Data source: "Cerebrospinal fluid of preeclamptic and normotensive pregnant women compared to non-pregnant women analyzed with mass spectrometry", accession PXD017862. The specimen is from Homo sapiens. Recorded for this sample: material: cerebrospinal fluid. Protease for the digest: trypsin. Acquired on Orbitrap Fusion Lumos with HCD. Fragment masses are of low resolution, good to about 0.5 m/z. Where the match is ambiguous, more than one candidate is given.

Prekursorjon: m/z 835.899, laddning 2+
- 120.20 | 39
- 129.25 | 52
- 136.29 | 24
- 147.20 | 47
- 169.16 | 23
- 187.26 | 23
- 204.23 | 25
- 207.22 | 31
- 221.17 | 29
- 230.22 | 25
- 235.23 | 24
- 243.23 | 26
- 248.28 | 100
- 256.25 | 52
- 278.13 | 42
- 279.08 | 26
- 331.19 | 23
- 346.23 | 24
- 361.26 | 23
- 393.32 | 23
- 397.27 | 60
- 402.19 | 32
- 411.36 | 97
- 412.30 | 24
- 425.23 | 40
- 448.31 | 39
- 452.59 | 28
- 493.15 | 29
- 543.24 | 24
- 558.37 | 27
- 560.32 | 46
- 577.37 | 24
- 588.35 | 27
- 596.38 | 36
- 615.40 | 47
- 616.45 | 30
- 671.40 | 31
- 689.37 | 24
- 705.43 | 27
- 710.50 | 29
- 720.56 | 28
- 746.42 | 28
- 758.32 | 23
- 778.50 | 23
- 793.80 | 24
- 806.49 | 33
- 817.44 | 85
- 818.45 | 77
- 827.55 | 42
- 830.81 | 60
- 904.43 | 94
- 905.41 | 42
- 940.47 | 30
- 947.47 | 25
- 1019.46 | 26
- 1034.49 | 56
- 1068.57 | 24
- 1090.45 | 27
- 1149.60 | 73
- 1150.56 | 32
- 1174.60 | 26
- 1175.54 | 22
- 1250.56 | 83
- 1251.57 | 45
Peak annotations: imm(F) = 120.20, y1 = 147.20, b2-H2O = 169.16, b2 = 187.26, y2-H2O = 230.22, y2 = 248.28, b3-H2O = 256.25, y3 = 361.26, a4 = 393.32, y4 = 448.31, y5 = 577.37, y6 = 705.43, y8 = 947.47, y9 = 1034.49, y10 = 1149.60, y10 isotope = 1150.56, y11 = 1250.56, y11 isotope = 1251.57
Top hit: VSSFTDSNQQESITK
Estimated confidence: 99%
PTMs: none
Molecular formula: C69H111N19O29
Monoisotopic mass: 1669.7795 Da
Intensity explained: 31%
Bond coverage: 11 of 14
Protein match: SPARC-like protein 1 (SPARCL1, Q14515)
Residues: 145-159
Species: Homo sapiens